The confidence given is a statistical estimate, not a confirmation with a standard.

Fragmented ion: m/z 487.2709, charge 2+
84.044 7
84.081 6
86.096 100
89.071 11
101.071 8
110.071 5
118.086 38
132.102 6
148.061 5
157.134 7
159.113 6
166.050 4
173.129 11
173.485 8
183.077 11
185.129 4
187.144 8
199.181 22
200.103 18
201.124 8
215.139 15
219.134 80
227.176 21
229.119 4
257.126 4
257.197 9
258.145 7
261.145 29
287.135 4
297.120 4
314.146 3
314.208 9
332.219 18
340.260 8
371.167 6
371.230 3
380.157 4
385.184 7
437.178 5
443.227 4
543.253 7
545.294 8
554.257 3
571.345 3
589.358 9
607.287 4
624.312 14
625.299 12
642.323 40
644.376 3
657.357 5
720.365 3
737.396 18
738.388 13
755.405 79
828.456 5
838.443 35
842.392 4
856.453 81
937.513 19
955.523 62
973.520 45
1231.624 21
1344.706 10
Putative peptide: AQGQTGVLTV, 99%
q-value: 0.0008; From protein: Lysine-specific demethylase 4A (KDM4A, O75164); Location: 535-544; Organism: Homo sapiens
Fragment assignments:
  86.096 Imm-L/I
  856.453 b9
  219.134 y2
  755.405 b8
  642.323 b7
  118.086 y1
  838.443 b9-H2O
  332.219 y3
  737.396 b8-H2O
  200.103 b2
  215.139 int. LT
  624.312 b7-H2O
  625.299 b7-NH3
  183.077 b2-NH3
  589.358 y6
  314.208 y3-H2O
  101.071 Imm-Q
  187.144 int. LT-CO
  201.124 y2-H2O
  543.253 b6
  385.184 b4
  84.044 Imm-Q-NH3
  258.145 int. TGV
  828.456 a9
  287.135 int. GQT
  257.126 b3
  314.146 int. QGQ
  571.345 y6-H2O
  371.230 int. TGVL

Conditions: The sample analysed here came from Homo sapiens. Sample details: run type: fraction series; strain: SK-N-MC expressing HLA-A*02:01; material: cells; health: Ewing sarcoma; treatment: untreated; extract: HLA class I peptides (bb7.2 immunoprecipitation); fraction: 6. The peptides went into the measurement without being digested by a protease. Instrument = Orbitrap Fusion.